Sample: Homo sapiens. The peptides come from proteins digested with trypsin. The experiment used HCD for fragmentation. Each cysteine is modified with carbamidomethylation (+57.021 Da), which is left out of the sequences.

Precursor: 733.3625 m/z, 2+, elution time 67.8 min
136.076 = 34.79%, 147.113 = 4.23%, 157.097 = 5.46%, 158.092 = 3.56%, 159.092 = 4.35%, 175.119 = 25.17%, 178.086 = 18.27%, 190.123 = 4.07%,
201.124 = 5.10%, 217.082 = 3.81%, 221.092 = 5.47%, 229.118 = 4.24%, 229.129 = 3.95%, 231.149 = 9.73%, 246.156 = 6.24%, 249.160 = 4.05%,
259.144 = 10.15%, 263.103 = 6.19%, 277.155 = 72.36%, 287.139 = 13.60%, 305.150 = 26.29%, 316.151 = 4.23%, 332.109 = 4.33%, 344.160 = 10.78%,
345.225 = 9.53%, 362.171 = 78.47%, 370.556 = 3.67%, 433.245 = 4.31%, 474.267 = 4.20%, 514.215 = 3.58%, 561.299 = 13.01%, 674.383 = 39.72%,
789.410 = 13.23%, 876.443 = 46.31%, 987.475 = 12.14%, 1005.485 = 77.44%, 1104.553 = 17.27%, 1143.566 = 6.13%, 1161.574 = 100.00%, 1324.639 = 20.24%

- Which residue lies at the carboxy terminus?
  R, that is, arginine.

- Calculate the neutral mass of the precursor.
  1464.710 Da [(m/z − 1.00728) × 2].

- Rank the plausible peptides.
  1. (+42.01)-VYGVESDLSEVAR (almost certain)

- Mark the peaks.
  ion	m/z
Imm-Y	136.076
internal-GV	157.097
y1-NH3	158.092
y1	175.119
internal-LS	201.124
internal-ES	217.082
internal-YG	221.092
internal-VE	229.118
y2-NH3	229.129
y2	246.156
a2	277.155
b2-H2O	287.139
b2	305.150
internal-VES	316.151
internal-ESD	332.109
b3-H2O	344.160
y3	345.225
b3	362.171
y4	474.267
y5	561.299
y6	674.383
y7	789.410
y8	876.443
y9-H2O	987.475
y9	1005.485
y10	1104.553
y11-H2O	1143.566
y11	1161.574
y12	1324.639

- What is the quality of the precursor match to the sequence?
  Theoretical m/z = 733.3621, thus error = +0.6 ppm.

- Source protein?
  Diphosphomevalonate decarboxylase (MVD, P53602), residues 141 to 153.

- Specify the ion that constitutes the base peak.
  At m/z 1161.574: y11, corresponding to the last 11 residues (GVESDLSEVAR), charge 1+.